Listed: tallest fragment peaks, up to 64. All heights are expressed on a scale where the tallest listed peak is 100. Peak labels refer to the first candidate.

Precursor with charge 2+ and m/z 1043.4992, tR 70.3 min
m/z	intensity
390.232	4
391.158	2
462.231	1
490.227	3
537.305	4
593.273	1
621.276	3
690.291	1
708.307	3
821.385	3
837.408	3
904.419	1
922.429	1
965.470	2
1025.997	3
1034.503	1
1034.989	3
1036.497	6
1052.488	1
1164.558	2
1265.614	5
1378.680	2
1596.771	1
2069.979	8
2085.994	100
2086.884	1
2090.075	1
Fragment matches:
ion	m/z
y4+	390.232
b4+	391.158
a5+	462.231
b5+	490.227
y5+	537.305
a6+	593.273
b6+	621.276
b7-H2O+	690.291
b7+	708.307
b8+	821.385
y8+	837.408
b9-H2O+	904.419
b9+	922.429
y9+	965.470
parent-H2O++	1034.503
parent-NH3++	1034.989
y10+	1036.497
y11+	1164.558
y12+	1265.614
y13+	1378.680
y15+	1596.771
parent+	2085.994
Rank 1: FGGEVMSLTQAQNDAFGVSK
Confidence in the match: secure
Formula: C90H140N24O31S; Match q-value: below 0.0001

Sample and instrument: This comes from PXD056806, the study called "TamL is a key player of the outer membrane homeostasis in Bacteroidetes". The sample was taken from Flavobacterium johnsoniae. Enzymatic digestion was performed using trypsin. The instrument in this experiment was timsTOF Pro.